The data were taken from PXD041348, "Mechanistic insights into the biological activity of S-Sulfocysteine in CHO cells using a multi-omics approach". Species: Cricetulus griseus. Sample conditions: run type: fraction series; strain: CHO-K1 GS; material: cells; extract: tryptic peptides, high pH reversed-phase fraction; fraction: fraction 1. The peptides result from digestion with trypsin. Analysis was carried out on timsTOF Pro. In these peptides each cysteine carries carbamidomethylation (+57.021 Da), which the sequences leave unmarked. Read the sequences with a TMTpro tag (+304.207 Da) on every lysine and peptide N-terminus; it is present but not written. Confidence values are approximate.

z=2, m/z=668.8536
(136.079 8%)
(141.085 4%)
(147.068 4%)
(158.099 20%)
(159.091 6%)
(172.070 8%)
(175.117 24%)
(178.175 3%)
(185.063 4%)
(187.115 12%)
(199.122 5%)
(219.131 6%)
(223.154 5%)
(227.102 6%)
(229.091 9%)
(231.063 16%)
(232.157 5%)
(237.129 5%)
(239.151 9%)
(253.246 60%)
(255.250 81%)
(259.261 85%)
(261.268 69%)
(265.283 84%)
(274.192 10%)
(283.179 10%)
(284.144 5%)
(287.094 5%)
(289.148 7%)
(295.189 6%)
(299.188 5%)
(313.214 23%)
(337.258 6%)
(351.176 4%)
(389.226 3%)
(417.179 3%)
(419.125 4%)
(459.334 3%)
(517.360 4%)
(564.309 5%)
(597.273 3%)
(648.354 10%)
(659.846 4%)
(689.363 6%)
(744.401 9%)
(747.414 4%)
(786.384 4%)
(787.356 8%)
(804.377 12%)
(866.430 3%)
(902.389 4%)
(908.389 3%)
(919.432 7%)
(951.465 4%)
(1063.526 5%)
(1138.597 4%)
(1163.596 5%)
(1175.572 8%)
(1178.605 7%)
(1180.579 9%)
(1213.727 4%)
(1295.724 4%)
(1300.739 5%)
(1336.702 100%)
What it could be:
1) LDDVSNDVR (confidence 90%)
Elemental formula: C49[13C]7H94N14[15N]2O21; Theoretical neutral mass: 1335.6955 Da; Neutral mass: 1335.693 Da
Peak identities: y1 at 175.117 | y2 at 274.192 | b3 at 648.354 | p-H2O^2 at 659.846 | y6 at 689.363 | b4 at 747.414 | y7-H2O at 786.384 | y7-NH3 at 787.356 | y7 at 804.377 | y8-NH3 at 902.389 | b7 at 1063.526 | p at 1336.702